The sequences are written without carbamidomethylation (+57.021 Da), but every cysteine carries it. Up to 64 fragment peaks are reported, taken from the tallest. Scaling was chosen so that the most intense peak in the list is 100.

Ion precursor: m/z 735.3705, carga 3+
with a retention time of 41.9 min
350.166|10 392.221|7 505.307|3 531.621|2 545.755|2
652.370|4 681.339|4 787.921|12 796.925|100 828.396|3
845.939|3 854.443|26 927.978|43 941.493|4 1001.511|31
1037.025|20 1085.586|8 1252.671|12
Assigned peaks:
| m/z | ion |
|---|---|
| 392.22 | y4 |
| 505.31 | y5 +I |
| 652.37 | y6 +F |
| 1252.67 | y11 |
| 796.93 | y14++ +PSR |
| 854.44 | y15++ +D |
| 927.98 | y16++ +F |
| 1001.51 | y17++ +F |
| 1037.03 | y18++ +A |
| 787.92 | y14-H2O++ |
| 845.94 | y15-NH3++ |
| 681.34 | PSRPQD internal |
Proposed sequence: MAFFDPSRPQDFLFISGTK
Certainty: 99%
Alternative assignments: none in contention
Formula: C103H150N24O28S
Calculated mass: 2203.0772 Da
Intensity explained: 90%
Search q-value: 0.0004
Protein: ATP sulfurylase 1, chloroplastic (APS1, Q9LIK9)
Species: Arabidopsis thaliana
Observed mass: 2203.090 Da

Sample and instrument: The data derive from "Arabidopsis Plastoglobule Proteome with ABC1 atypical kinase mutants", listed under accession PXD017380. Organism of origin: Arabidopsis thaliana. Proteins were subjected to digestion with trypsin. Note that the instrument was Q Exactive.